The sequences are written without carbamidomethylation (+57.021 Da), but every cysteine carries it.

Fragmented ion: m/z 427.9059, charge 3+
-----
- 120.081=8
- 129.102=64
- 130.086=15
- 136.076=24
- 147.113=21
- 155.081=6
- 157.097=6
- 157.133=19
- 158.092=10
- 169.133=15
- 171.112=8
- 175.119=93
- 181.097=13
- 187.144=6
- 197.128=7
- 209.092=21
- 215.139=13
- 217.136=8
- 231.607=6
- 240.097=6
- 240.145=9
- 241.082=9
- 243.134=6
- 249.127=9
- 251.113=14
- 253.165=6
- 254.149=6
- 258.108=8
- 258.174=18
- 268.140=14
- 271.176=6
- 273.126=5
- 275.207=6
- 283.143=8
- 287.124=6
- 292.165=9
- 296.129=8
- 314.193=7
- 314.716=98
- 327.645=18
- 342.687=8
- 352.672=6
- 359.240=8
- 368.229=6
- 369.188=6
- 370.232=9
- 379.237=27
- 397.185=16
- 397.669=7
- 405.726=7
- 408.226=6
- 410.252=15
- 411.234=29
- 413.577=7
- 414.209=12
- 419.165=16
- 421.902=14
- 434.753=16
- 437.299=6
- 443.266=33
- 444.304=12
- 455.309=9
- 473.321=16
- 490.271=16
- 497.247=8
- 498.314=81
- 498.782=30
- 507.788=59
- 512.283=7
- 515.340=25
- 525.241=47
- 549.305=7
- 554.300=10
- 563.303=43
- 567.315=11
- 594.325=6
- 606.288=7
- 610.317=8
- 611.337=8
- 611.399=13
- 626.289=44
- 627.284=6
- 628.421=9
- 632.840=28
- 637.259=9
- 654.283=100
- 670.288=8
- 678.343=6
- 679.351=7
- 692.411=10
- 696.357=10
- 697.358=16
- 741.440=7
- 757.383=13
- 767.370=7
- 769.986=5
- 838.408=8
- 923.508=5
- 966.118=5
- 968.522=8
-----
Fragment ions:
175.119 → y1 +R
444.304 → y3 +LR
515.340 → y4 +A
258.174 → y4 2+
628.421 → y5 +I
314.716 → y5 2+
379.237 → y6 2+ +E
443.266 → y7 2+ +Q
507.788 → y8 2+ +E
268.140 → b2 +(-17.03)-QR
397.185 → b3 +E
525.241 → b4 +Q
654.283 → b5 +E
327.645 → b5 2+
767.370 → b6 +I
838.408 → b7 +A
554.300 → b9 2+ +LR
158.092 → y1-NH3
314.193 → y2-NH3
498.314 → y4-NH3
611.399 → y5-NH3
370.232 → y6-H2O 2+
434.753 → y7-NH3 2+
498.782 → y8-H2O 2+
251.113 → b2-NH3
637.259 → b5-NH3
240.145 → a2
369.188 → a3
497.247 → a4
626.289 → a5
421.902 → precursor-H2O 3+
215.139 → int. EI-CO
240.097 → int. EQ-H2O
243.134 → int. EI
258.108 → int. EQ
414.209 → int. REQ
Sequences that fit: {"(-17.03)-QREQEIALRR": "almost certain"}
Molecular formula: C53H92N20O17
Precursor error: +0.7 ppm
Explained intensity: 56%
Observed mass: 1280.696 Da

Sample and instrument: Origin (species): Homo sapiens. Sample details: clinical group: histologically normal; time: fetal; material: ovary; extract: basic reversed-phase peptide fractionation; method: basic reversed-phase fractionation, LTQ Orbitrap Elite; fraction: 24. The digesting enzyme was trypsin. Peptides were fragmented with HCD.